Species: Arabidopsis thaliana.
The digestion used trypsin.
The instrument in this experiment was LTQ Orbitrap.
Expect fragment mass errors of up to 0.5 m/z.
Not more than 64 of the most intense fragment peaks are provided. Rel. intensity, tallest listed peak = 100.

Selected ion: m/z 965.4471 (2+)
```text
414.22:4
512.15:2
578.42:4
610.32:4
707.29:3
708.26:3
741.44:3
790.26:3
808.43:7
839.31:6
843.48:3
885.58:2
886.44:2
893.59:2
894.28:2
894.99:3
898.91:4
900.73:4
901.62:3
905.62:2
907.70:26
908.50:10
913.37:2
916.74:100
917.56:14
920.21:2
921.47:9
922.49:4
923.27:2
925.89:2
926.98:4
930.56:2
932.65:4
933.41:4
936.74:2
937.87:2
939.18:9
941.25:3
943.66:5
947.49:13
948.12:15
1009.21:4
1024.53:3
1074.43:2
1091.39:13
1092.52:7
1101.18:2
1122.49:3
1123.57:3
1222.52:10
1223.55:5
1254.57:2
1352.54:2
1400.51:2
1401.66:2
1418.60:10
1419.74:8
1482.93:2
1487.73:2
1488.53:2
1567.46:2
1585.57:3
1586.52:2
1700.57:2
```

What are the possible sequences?
1) TKDS[+79.9663]PVMGLLTEENTSK, 0.95

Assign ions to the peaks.
b(4)-98 = 414.22, b(4) = 512.15, y(5) = 578.42, b(6)-98 = 610.32, y(6) = 707.29, b(7)-98 = 741.44, y(7)-18 = 790.26, y(7) = 808.43, b(7) = 839.31, b(16)-98^2 = 843.48, prec-98^2 = 916.74, y(8) = 921.47, y(8) 13C = 922.49, b(10)-98 = 1024.53, y(10) = 1091.39, y(10) 13C = 1092.52, b(10) = 1122.49, y(11) = 1222.52, b(12)-98 = 1254.57, b(12) = 1352.54, y(13) = 1418.60, y(13) 13C = 1419.74, y(14)-98 = 1487.73, y(14) = 1585.57, y(14) 13C = 1586.52

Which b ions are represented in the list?
b4, b7, b10 and b12.